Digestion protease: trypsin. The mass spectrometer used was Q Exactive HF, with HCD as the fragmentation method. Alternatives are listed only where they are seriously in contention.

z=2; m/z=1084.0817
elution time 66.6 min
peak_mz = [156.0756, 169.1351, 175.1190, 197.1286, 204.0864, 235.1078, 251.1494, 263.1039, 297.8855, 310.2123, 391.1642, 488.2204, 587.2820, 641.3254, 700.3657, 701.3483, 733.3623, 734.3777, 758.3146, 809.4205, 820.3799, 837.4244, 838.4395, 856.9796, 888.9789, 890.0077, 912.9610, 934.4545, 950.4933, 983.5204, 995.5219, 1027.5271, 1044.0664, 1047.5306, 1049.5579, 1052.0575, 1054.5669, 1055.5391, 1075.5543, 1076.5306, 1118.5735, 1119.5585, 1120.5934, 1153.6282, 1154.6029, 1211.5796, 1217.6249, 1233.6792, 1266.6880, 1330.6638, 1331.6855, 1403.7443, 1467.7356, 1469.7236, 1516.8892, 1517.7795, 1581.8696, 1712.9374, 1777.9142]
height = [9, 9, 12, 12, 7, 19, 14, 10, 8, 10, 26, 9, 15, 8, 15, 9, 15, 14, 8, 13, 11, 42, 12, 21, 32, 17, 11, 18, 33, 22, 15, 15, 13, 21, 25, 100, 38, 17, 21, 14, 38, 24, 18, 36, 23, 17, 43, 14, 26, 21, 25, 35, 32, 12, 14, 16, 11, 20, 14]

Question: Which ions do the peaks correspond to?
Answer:
m/z 175.1190: y1
m/z 235.1078: a2
m/z 263.1039: b2
m/z 310.2123: PVL internal
m/z 391.1642: b3
m/z 488.2204: b4
m/z 587.2820: b5
m/z 700.3657: b6
m/z 733.3623: y7
m/z 734.3777: y14++
m/z 837.4244: b7
m/z 888.9789: y17++
m/z 934.4545: y9
m/z 950.4933: b8
m/z 983.5204: y10-CH4SO
m/z 1047.5306: y10
m/z 1049.5579: b9
m/z 1054.5669: y11-CH4SO
m/z 1075.5543: prec-NH3++
m/z 1118.5735: y11
m/z 1120.5934: b10
m/z 1153.6282: y12-CH4SO
m/z 1217.6249: y12
m/z 1233.6792: b11

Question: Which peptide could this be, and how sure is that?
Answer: DFQPVLHLVALNSPLSGGM[Oxidation]R (high)

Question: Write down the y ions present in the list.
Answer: y1, y7, y9, y10, y11, y12, y14 and y17.

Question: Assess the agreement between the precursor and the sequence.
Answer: Calculation gives m/z 1084.0701, hence an error of +10.7 ppm.

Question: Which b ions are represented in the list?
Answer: b2, b3, b4, b5, b6, b7, b8, b9, b10 and b11.